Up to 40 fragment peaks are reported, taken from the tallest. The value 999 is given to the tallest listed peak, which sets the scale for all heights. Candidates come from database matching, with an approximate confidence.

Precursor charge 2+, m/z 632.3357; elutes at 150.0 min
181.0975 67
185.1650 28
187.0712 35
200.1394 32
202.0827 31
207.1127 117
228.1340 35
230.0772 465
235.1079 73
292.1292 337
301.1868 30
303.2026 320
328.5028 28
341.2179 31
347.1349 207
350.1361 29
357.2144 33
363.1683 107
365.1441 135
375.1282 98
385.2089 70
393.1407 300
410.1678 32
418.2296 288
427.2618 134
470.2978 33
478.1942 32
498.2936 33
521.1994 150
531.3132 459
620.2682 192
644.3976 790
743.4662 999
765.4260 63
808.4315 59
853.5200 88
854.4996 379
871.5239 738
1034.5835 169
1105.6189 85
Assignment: [+43.0058]-DAYQVILDGVK
Conf.: 99%
Other candidates: none found
Mods: carbamylation on the N-terminus
Chemical formula: C56H90N14O19
Calculated monoisotopic mass: 1262.6507 Da
Explained intensity: 90%
Protein match: Apoptosis inhibitor 5 (API5, Q9BZZ5)
Location: 26-36
Precursor neutral mass: 1262.657 Da
Residues the ladder does not order: G9-K11
Labelled peaks:
200.1394 QV-CO internal
202.0827 a2
207.1127 AY-CO internal
228.1340 QV internal
230.0772 b2
235.1079 AY internal
292.1292 YQ internal
303.2026 y3
341.2179 QVI internal
363.1683 AYQ internal
365.1441 a3
375.1282 b3-H2O
385.2089 LDGV internal
393.1407 b3
418.2296 y4
427.2618 y8-H2O²⁺
521.1994 b4
531.3132 y5
620.2682 b5
644.3976 y6
743.4662 y7
853.5200 y8-H2O
854.4996 y8-NH3
871.5239 y8
1034.5835 y9
1105.6189 y10

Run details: This one is from Homo sapiens. Conditions of this sample: run type: fraction series; material: cell lysate tryptic digest; method: 2D SCX-RP UHPLC-MS/MS, long gradients; fraction: SCX flow-through. The protease used was trypsin. Fragment ions were generated by HCD.